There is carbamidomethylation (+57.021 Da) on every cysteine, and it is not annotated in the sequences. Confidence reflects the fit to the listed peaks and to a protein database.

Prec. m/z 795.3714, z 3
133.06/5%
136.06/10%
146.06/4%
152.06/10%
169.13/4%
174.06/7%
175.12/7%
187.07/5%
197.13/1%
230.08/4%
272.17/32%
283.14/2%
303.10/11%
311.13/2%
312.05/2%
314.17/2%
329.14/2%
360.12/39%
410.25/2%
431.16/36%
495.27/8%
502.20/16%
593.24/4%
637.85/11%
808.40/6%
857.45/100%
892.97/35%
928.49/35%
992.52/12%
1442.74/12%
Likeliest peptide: (ac)-MEGAAAPVAGDRPDLGLGAPGS(ph)PR, probable
Mods: acetylation on the N-terminus and phosphorylation on S22
Chemical formula: C97H159N30O36PS
Precursor mass error: -2.8 ppm
Explained intensity: 87%
Cleavages seen: 8 of 23
Organism: Homo sapiens
Measured neutral mass: 2383.092 Da
Fragment matches:
| m/z | ion |
|---|---|
| 146.06 | a1 |
| 169.13 | internal PV-CO |
| 174.06 | b1 |
| 175.12 | y1 |
| 187.07 | internal EG |
| 197.13 | internal PV |
| 272.17 | y2 |
| 283.14 | internal GAPG |
| 303.10 | b2 |
| 329.14 | internal EGAA |
| 360.12 | b3 |
| 431.16 | b4 |
| 495.27 | y5-H3PO4 |
| 502.20 | b5 |
| 593.24 | y5 |
| 637.85 | y13-H3PO4 2+ |
| 857.45 | y18-H3PO4 2+ |
| 892.97 | y19-H3PO4 2+ |
| 928.49 | y20-H3PO4 2+ |
| 992.52 | y22-H3PO4 2+ |

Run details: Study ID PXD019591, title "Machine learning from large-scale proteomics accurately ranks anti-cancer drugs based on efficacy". Sample organism: Homo sapiens. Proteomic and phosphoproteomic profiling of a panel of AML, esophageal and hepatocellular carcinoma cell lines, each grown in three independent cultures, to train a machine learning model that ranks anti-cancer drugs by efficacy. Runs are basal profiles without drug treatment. Experimental condition: material: cancer cell line. The protease here was trypsin. Data acquired on Q Exactive Plus.